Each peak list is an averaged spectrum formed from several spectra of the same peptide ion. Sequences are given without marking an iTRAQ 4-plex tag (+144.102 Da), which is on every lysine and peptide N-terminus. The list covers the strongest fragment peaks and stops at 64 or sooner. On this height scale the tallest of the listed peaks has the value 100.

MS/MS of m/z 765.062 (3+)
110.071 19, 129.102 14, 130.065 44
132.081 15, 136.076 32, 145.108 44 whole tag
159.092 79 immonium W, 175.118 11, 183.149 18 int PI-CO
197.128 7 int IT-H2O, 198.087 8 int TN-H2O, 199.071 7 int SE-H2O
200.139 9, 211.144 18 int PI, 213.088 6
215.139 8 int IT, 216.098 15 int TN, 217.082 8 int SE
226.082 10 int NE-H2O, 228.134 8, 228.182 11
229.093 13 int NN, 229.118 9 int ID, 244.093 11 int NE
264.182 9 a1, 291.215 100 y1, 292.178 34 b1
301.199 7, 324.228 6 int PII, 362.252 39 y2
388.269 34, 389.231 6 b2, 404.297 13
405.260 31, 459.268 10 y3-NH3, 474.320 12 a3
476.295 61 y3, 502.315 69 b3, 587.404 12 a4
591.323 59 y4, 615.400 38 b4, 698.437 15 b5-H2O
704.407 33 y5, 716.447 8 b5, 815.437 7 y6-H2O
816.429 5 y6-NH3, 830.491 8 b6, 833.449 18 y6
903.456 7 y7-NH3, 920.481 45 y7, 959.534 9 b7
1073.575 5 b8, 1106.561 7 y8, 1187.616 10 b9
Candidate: FPIITNENNWSEIDNAK
Certainty: 0.99
Alternatives: none close
Elemental formula: C97[13C]6H157N25[15N]2O32 | Matched intensity: 78% | Backbone bonds with an ion: 16 of 16 | Residues the ladder does not order: none

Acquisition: The origin of the sample is Plasmodium falciparum. Ions fragmented via HCD.